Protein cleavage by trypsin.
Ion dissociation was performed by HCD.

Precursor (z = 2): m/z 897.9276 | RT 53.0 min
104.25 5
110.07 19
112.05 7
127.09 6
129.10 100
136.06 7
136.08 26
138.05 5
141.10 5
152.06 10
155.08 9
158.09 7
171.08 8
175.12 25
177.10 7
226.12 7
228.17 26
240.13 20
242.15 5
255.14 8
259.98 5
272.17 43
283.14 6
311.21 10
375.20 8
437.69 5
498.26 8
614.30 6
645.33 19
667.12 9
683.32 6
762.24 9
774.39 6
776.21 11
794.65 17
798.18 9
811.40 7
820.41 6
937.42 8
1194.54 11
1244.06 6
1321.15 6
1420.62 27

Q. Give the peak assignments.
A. 175.12 y1 +R; 272.17 y2 +P; 498.26 y4 +PE; 645.33 y5 +F; 774.39 y6 +E; 937.42 y7 +Y; 1194.54 y9 +QE; 1420.62 y11 +PE; 228.17 b2 +VK; 375.20 b3 +M(+15.99); 158.09 y1-17; 255.14 y2-17; 311.21 b3-64; 136.08 immonium Y

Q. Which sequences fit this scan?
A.
1. VKM(+15.99)PEQEYEFPEPR [very likely, 90%]

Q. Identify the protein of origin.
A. Anthrax toxin receptor 1 (ANTXR1, Q9H6X2), residues 418 to 431.

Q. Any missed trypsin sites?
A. The missed-cleavage count is 1, with no cut after K2.

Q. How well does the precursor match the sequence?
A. Computed m/z 897.9220, giving +6.2 ppm error.

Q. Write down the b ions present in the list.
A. b2 and b3.